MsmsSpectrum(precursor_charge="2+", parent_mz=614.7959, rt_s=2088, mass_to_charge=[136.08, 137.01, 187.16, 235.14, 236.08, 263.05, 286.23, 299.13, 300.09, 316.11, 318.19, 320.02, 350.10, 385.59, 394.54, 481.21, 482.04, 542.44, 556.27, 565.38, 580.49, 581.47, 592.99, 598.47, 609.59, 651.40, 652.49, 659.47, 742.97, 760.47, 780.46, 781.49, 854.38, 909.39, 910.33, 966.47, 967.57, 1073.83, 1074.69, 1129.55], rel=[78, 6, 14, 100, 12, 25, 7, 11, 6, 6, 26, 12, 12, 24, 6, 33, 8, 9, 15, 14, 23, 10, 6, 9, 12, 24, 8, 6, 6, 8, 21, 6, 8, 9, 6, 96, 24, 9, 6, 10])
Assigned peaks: 318.19 [y4], 481.21 [y5 +Y], 580.49 [y6 +V], 651.40 [y7 +A], 780.46 [y8 +E], 909.39 [y9 +E], 966.47 [y10 +G], 1129.55 [y11 +Y], 565.38 [y11^2], 263.05 [b2 +VY], 187.16 [y2-NH3], 556.27 [y11-H2O^2], 235.14 [a2], 136.08 [immonium Y], 482.04 [y5 isotope], 581.47 [y6 isotope], 652.49 [y7 isotope], 781.49 [y8 isotope], 910.33 [y9 isotope], 967.57 [y10 isotope]
ID: VYGEEAVYGGGK
Reliability: confident
Theoretical neutral mass: 1227.5772 Da
Precursor mass error: +0.1 ppm
Matched intensity: 75%
Bonds covered: 8 of 11
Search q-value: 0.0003
Source protein: Urease subunit alpha (ureC, A0A1S1P8W5)
Organism: Methylorubrum extorquens

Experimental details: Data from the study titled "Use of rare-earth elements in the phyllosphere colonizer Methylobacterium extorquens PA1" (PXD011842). The sample comes from Methylorubrum extorquens PA1. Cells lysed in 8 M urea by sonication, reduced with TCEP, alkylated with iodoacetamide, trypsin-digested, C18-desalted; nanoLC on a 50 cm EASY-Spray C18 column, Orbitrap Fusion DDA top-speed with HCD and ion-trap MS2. The sample: strain: PA1; material: bacterial cells. Enzyme used for proteolysis: trypsin. Spectra from Orbitrap Fusion, fragmentation method HCD. The fragment scans are low resolution (about ±0.5 m/z).